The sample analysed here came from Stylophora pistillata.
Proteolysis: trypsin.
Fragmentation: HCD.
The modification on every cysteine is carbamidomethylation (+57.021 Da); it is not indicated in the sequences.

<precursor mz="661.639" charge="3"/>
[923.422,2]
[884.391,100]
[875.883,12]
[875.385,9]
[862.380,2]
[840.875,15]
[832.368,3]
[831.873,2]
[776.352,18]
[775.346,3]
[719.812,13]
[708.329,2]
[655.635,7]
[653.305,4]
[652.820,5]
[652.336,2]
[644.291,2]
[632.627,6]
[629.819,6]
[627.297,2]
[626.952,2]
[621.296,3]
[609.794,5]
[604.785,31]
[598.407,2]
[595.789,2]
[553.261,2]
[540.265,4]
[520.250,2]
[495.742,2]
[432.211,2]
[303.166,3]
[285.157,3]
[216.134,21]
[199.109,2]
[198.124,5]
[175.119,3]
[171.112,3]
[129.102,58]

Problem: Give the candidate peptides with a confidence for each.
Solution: SKSELDDERTNSTSGNSR
Probability: 0.99
Other contenders: n/a

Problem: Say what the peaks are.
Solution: y1 at 175.119, y5 at 520.250, y6 at 621.296, y7 at 708.329, y9 at 923.422, y10²⁺ at 540.265, y11²⁺ at 604.785, y13²⁺ at 719.812, y14²⁺ at 776.352, y15²⁺ at 840.875, y16²⁺ at 884.391, y17³⁺ at 632.627, b2 at 216.134, b3 at 303.166, b4 at 432.211, b7 at 775.346, y15-H2O²⁺ at 831.873, y15-NH3²⁺ at 832.368, y16-H2O²⁺ at 875.385, y16-NH3²⁺ at 875.883, b2-H2O at 198.124, b2-NH3 at 199.109, b3-H2O at 285.157, precursor-H2O³⁺ at 655.635